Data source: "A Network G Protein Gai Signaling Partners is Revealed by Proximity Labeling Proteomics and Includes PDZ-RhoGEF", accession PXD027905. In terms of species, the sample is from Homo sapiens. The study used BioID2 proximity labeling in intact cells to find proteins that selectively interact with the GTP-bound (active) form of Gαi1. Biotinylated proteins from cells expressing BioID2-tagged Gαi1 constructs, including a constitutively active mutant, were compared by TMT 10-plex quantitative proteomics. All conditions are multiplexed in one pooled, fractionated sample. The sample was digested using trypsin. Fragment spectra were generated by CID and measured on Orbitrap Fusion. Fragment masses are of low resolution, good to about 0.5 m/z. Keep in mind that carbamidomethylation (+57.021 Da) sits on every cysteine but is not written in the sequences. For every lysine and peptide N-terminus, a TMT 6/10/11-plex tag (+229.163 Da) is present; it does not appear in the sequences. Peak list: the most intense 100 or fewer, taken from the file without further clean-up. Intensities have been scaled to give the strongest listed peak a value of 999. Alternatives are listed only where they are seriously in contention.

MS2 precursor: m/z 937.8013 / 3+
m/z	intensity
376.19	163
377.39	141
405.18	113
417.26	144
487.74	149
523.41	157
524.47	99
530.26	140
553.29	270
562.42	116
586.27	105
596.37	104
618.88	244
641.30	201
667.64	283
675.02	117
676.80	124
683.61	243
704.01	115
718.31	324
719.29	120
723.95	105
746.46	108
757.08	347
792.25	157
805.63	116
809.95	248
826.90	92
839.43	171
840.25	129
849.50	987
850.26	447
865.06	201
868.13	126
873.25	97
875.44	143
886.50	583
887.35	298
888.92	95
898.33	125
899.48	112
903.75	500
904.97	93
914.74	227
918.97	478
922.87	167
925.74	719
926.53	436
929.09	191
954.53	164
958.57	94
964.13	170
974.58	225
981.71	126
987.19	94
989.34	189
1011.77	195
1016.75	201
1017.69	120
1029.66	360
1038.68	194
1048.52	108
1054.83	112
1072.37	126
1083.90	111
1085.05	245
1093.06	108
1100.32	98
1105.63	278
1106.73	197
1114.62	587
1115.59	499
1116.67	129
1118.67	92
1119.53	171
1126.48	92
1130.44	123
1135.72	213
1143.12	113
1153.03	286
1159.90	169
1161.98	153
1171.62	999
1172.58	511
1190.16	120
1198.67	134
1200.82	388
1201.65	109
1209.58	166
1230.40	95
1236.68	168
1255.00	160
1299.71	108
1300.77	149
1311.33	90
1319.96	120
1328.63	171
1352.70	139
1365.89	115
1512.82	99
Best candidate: FQLQEVMMEFQGPMPAGMLIER
Posterior probability: 0.99
Modified residues: only the fixed ones
Chemical formula: C122[13C]4H200N29[15N]O34S4
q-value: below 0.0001
Protein: Laminin subunit beta-3 (LAMB3, Q13751)
Residues: 114-135
Species: Homo sapiens
What each peak is:
- 417.26: y3
- 530.26: y4
- 718.31: y6
- 886.50: y8
- 1114.62: y10
- 1171.62: y11
- 586.27: y11++
- 1299.71: y12
- 723.95: y13++
- 746.46: b4
- 875.44: b5
- 974.58: b6
- 1105.63: b7
- 1236.68: b8
- 1512.82: b10
- 757.08: b10++
- 849.50: b12++
- 1038.68: b16-H2O++
- 719.29: y6 iso1
- 887.35: y8 iso1
- 1106.73: b7 iso1
- 1115.59: y10 iso1
- 1172.58: y11 iso1